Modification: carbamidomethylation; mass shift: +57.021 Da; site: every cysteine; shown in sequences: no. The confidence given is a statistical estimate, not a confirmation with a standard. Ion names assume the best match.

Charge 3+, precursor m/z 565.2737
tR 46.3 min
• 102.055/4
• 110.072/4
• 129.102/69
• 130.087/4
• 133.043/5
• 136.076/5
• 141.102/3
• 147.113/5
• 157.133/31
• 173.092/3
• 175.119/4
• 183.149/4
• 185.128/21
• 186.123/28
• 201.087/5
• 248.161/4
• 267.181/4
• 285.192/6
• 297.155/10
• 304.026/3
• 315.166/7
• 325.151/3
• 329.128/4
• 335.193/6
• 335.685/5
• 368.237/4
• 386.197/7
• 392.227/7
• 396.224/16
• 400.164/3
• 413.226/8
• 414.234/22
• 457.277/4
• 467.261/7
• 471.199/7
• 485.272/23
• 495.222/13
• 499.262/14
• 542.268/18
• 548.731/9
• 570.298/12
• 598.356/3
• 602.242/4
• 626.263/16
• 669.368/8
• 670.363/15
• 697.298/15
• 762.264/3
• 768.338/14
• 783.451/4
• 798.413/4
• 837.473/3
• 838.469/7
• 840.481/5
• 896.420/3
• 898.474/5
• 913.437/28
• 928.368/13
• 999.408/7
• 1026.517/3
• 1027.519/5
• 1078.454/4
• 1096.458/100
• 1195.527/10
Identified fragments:
m/z 147.113: y1 +K
m/z 248.161: y2 +T
m/z 335.193: y3 +S
m/z 495.222: y4 +C
m/z 626.263: y5 +M
m/z 697.298: y6 +A
m/z 768.338: y7 +A
m/z 928.368: y8 +C
m/z 999.408: y9 +A
m/z 1096.458: y10 +P
m/z 548.731: y10++
m/z 1195.527: y11 +V
m/z 185.128: b2 +IA
m/z 598.356: b6
m/z 499.262: b10++
m/z 129.102: y1-H2O
m/z 130.087: y1-NH3
m/z 1078.454: y10-H2O
m/z 157.133: a2
m/z 173.092: int AE-CO
m/z 186.123: int GK
m/z 201.087: int AE
m/z 285.192: int GKV
m/z 297.155: int EGK-H2O
m/z 315.166: int EGK
m/z 329.128: int PAC
m/z 400.164: int PACA
m/z 414.234: int EGKV
m/z 471.199: int PACAA
m/z 602.242: int PACAAM
m/z 102.055: immonium E
m/z 133.043: immonium C(cam)
Potential peptides:
  IAEGKVPACAAMCSTK	secure
Modified residues: only the fixed ones; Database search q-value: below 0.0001; Organism: Helicobacter cinaedi; Order not fixed by the main ion series: I1-A2, E3-K5
Apparently also in the isolation window: RINDAVEDIKEHTR, 3+, precursor 565.96. Ions: y1 175.119, y3 413.226, y4 542.268, b5 570.298, b6 669.368, y5 670.363, y6 783.451, b7 798.413, y7 898.474, b8 913.437, b9 1026.517, y8 1027.519

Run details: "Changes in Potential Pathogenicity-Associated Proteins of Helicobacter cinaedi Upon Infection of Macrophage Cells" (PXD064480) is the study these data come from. In terms of species, the sample is from Helicobacter cinaedi CCUG 18818 = ATCC BAA-847. Recorded for this sample: strain: ATCC BAA-847. Digestion protease: trypsin. These spectra were measured on Q Exactive HF.